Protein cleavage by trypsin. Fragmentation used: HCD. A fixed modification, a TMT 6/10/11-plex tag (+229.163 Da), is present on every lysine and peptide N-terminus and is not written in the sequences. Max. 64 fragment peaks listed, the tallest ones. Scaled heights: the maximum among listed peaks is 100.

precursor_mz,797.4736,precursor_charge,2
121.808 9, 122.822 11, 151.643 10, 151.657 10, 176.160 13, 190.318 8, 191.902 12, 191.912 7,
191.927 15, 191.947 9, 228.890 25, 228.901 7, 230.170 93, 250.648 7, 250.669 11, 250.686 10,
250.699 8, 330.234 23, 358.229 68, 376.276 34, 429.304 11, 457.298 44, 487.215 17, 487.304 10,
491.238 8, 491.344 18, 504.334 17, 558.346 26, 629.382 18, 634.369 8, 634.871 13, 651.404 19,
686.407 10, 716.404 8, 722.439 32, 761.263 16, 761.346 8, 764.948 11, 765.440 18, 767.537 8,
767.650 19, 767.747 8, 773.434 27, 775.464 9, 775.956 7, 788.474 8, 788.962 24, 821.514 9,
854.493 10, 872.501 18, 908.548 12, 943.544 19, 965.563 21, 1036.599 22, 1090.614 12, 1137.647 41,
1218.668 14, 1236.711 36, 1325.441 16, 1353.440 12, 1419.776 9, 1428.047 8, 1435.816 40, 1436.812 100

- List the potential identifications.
  QVTAGSVAFQK
Estimated confidence: 0.99
Next best: none

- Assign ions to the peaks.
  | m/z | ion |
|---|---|
| 230.17 | intact tag |
| 358.23 | b1 |
| 457.30 | b2 |
| 1137.65 | y9 |
| 1236.71 | y10 |
| 376.28 | y1 |
| 722.44 | y4 |
| 773.43 | b6 |
| 558.35 | b3 |
| 788.96 | prec-NH3^2+ |
| 330.23 | a1 |
| 1036.60 | y8 |
| 965.56 | y7 |
| 651.40 | y3 |
| 943.54 | b8 |
| 629.38 | b4 |
| 872.50 | b7 |
| 504.33 | y2 |
| 1218.67 | b10 |
| 1090.61 | b9 |
| 908.55 | y6 |
| 429.30 | a2 |
| 686.41 | b5 |
| 487.30 | y2-NH3 |
| 854.49 | b7-H2O |
| 821.51 | y5 |
| 788.47 | prec-H2O^2+ |

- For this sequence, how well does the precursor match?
  +2.2 ppm, based on a calculated m/z of 797.4719.

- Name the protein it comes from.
  Lipase (BWR10_06695, A0A1Y0E116), residues 144 to 154.

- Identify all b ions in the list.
  b1, b2, b3, b4, b5, b6, b7, b8, b9 and b10.